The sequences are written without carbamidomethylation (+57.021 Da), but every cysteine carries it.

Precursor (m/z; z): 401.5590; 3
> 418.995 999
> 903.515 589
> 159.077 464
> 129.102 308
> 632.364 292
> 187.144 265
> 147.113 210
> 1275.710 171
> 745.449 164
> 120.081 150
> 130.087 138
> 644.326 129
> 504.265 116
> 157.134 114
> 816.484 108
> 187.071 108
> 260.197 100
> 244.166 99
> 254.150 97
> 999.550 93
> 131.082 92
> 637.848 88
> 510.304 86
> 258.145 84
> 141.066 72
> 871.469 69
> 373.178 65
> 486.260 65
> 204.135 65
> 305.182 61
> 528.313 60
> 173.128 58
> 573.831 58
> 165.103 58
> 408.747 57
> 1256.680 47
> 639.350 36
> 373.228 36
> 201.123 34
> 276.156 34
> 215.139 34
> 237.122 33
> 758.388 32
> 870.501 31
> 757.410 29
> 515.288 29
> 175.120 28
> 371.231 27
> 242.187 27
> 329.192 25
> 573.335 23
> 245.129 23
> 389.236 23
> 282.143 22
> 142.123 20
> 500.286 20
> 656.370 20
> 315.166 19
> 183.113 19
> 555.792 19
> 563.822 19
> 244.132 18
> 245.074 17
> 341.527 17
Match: DAISAIKDEIK, very high
Mods: none
Mass error: -0.2 ppm
Explained intensity: 44%
Cleavages seen: 9 of 10
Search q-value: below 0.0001
Measured neutral mass: 1201.655 Da
Order not shown by the fragments: D1-A2
Fragment assignments: y1 = 147.113 | y2 = 260.197 | y3 = 389.236 | y4 = 504.265 | y5 = 632.364 | y6 = 745.449 | y6²⁺ = 373.228 | y7 = 816.484 | y7²⁺ = 408.747 | y8 = 903.515 | b2 = 187.071 | y1-H2O = 129.102 | y1-NH3 = 130.087 | y2-H2O = 242.187 | y3-H2O = 371.231 | y4-H2O = 486.260 | y9-NH3²⁺ = 500.286 | b3-H2O = 282.143 | a2 = 159.077

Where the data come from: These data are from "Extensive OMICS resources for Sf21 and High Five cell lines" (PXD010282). Species listed for the study: Spodoptera frugiperda and Trichoplusia ni. Experimental condition: strain: High Five; material: cells; extract: tryptic peptides, high pH reversed-phase prefractionated; method: MaxQuant Andromeda peak list, HCD FTMS. The proteins had been digested by trypsin. Fragment peaks have been charge-reduced to 1+ wherever their charge could be determined.